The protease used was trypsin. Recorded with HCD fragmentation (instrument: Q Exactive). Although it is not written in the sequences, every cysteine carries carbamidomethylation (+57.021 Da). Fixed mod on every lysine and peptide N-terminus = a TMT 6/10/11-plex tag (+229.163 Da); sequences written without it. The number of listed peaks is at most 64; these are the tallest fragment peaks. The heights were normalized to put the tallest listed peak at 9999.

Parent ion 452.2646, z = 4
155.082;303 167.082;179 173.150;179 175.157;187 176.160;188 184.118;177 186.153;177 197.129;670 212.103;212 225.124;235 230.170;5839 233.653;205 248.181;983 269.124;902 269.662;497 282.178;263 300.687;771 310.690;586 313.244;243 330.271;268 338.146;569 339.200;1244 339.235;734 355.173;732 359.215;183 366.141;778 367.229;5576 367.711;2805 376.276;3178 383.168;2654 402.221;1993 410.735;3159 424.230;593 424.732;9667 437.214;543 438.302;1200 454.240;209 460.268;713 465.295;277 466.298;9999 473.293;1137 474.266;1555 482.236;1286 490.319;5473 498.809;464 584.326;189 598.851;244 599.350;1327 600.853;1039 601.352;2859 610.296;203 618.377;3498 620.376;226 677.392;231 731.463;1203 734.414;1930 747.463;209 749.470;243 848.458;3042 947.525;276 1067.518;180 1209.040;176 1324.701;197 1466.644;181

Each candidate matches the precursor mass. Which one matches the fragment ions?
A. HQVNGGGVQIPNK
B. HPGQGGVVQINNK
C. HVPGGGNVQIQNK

C

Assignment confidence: very strong, 99%
Peak annotations: {"376.276": "y1", "490.319": "y2", "618.377": "y3", "731.463": "y4", "367.229": "b1", "184.118": "b1^2", "466.298": "b2", "233.653": "b2^2", "282.178": "b3^2", "620.376": "b4", "310.690": "b4^2", "677.392": "b5", "339.200": "b5^2", "734.414": "b6", "367.711": "b6^2", "848.458": "b7", "424.732": "b7^2", "947.525": "b8", "474.266": "b8^2", "473.293": "y2-17", "601.352": "y3-17", "339.235": "a1", "438.302": "a2", "155.082": "PG internal", "197.129": "VP internal", "212.103": "PGG internal", "269.124": "PGGG internal", "383.168": "PGGGN internal", "482.236": "PGGGNV internal", "230.170": "intact tag"}